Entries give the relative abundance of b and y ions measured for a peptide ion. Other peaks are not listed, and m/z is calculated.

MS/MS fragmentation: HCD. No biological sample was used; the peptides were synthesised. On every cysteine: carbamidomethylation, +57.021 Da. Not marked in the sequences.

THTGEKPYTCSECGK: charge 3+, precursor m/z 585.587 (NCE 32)
147.113,6% y1;
204.134,10% y2;
239.114,100% b2;
340.162,12% b3;
364.165,19% y3;
370.639,2% y6(2+);
376.190,2% b7(2+);
397.183,2% b4;
421.163,3% y7(2+);
457.722,3% b8(2+);
493.208,4% y4;
526.226,6% b5;
551.221,18% y9(2+);
580.240,17% y5;
615.268,17% y10(2+);
654.321,5% b6;
679.789,2% y11(2+);
696.298,2% b12(2+);
708.300,23% y12(2+);
740.270,21% y6;
758.824,84% y13(2+);
804.825,2% b14(2+);
827.353,2% y14(2+);
841.318,32% y7;
914.437,1% b8;
1004.381,13% y8;
1101.434,60% y9;
1229.529,2% y10

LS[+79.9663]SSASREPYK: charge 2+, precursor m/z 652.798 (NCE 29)
147.113,75% y1;
310.176,16% y2;
407.229,100% y3;
469.241,19% y8(2+);
512.757,81% y9(2+);
536.271,9% y4;
596.256,10% y10(2+);
692.373,13% y5;
779.405,40% y6;
850.442,27% y7;
937.474,42% y8;
1024.506,16% y9

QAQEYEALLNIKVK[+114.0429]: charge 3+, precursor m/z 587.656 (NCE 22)
200.103,3% b2;
261.156,14% y1;
301.205,1% y4(2+);
328.162,2% b3;
358.227,11% y5(2+);
360.224,10% y2;
414.769,23% y6(2+);
457.204,3% b4;
471.311,10% y7(2+);
488.319,33% y3;
506.829,6% y8(2+);
571.351,9% y9(2+);
601.403,32% y4;
620.267,4% b5;
652.882,14% y10(2+);
701.372,1% b12(2+);
715.446,100% y5;
717.404,9% y11(2+);
749.310,12% b6;
750.906,5% b13(2+);
781.433,6% y12(2+);
816.951,2% y13(2+);
820.347,50% b7;
828.530,41% y6;
933.431,46% b8;
941.614,5% y7;
1012.651,2% y8;
1046.515,5% b9;
1160.558,4% b10;
1273.642,1% b11

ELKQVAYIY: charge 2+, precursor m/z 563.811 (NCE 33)
182.081,100% y1;
295.165,37% y2;
335.200,5% b6(2+);
499.287,8% b4;
598.356,12% b5;
669.393,42% b6;
832.456,51% b7;
884.488,5% y7;
945.540,10% b8

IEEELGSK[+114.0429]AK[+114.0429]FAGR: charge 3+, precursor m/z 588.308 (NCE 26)
175.119,2% y1;
232.140,9% y2;
243.134,48% b2;
303.178,8% y3;
346.696,3% y5(2+);
372.177,10% b3;
382.214,5% y6(2+);
450.246,20% y4;
501.219,10% b4;
503.283,7% y7(2+);
546.799,10% y8(2+);
575.310,43% y9(2+);
614.303,3% b5;
631.852,32% y10(2+);
657.338,2% b10(2+);
692.384,10% y5;
696.373,19% y11(2+);
758.357,1% b7;
760.894,100% y12(2+);
763.421,16% y6;
825.416,59% y13(2+);
1005.559,4% y7;
1071.532,3% b9;
1092.591,3% y8;
1149.612,7% y9;
1262.696,1% y10

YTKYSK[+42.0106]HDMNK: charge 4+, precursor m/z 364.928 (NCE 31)
131.081,5% y2(2+);
147.113,46% y1;
261.156,39% y2;
322.645,17% y5(2+);
392.196,41% y3;
393.213,17% b3;
398.197,11% y9(3+);
407.697,23% y6(2+);
431.880,16% y10(3+);
451.213,46% y7(2+);
507.223,50% y4;
532.745,100% y8(2+);
533.254,46% b8(2+);
596.793,12% y9(2+);
644.282,58% y5;
814.388,16% y6;
901.420,30% y7;
1064.483,6% y8

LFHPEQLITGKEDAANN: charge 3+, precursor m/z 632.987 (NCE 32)
133.061,73% y1;
247.104,25% y2;
261.160,2% b2;
318.141,2% y3;
376.690,18% b6(2+);
398.219,81% b3;
433.232,7% b7(2+);
489.774,1% b8(2+);
540.298,4% b9(2+);
624.314,10% b5;
697.377,4% b12(2+);
752.373,72% b6;
754.891,7% b13(2+);
761.342,2% y7;
790.409,7% b14(2+);
818.364,9% y8;
825.928,4% b15(2+);
865.457,100% b7;
882.949,5% b16(2+);
919.412,29% y9;
978.541,29% b8;
1032.496,3% y10;
1079.588,6% b9;
1136.610,6% b10